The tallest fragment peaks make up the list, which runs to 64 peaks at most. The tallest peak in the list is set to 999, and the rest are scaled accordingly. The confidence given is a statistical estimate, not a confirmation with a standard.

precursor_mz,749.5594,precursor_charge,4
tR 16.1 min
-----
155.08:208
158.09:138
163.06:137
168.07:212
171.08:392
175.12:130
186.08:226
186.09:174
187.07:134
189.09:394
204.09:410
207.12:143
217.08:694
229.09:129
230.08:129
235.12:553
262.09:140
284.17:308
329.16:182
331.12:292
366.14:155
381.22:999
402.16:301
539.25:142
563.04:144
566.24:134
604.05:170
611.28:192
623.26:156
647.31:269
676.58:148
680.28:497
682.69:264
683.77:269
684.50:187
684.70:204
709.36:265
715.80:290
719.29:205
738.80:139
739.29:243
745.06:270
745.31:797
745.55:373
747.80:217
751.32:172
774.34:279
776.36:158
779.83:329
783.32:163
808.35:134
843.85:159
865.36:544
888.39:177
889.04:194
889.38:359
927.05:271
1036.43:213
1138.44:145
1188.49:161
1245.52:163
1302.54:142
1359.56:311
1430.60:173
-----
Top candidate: unknown
Neutral mass: 2994.208 Da

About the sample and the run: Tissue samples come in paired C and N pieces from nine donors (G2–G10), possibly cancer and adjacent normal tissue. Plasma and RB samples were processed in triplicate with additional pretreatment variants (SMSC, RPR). Proteolytic enzyme: trypsin. Dissociation method: HCD.